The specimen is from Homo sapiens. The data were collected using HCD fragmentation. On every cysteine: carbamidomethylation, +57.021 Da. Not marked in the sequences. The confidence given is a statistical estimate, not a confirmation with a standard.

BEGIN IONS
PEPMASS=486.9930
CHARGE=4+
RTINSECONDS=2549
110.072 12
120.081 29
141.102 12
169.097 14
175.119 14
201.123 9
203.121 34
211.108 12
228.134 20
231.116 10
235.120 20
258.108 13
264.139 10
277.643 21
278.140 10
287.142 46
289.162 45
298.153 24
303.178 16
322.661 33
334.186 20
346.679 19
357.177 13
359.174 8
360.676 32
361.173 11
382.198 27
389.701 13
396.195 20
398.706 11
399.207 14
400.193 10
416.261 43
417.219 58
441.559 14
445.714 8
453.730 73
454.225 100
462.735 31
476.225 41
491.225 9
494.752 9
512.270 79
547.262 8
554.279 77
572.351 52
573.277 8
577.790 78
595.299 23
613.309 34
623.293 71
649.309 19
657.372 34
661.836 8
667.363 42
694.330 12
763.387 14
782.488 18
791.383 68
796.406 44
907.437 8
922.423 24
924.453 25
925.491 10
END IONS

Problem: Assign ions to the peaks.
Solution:
- y(1), 175.119
- y(3), 289.162
- y(4), 417.219
- y(5), 554.279
- y(5)²⁺, 277.643
- y(6), 667.363
- y(6)²⁺, 334.186
- y(7), 796.406
- y(7)²⁺, 398.706
- y(8)²⁺, 462.735
- y(9)²⁺, 512.270
- y(10)²⁺, 577.790
- y(11)²⁺, 613.309
- y(12)²⁺, 661.836
- y(12)³⁺, 441.559
- b(4), 476.225
- b(5), 623.293
- b(6)²⁺, 360.676
- b(7), 791.383
- b(7)²⁺, 396.195
- b(8), 922.423
- y(4)-H2O, 399.207
- y(4)-NH3, 400.193
- y(7)-H2O²⁺, 389.701
- y(8)-NH3, 907.437
- y(8)-H2O²⁺, 453.730
- y(8)-NH3²⁺, 454.225
- a(5), 595.299
- a(7), 763.387
- internal PA-CO, 141.102
- internal PA, 169.097
- internal MV-CO, 203.121
- internal VQ, 228.134
- internal MV, 231.116
- internal QE, 258.108
- internal VQE, 357.177
- internal MVQ, 359.174
- immonium H, 110.072
- immonium F, 120.081

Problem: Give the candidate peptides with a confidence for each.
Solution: GFRDFPAMVQELHQGGR
Assignment confidence: very strong
Other possibilities: none found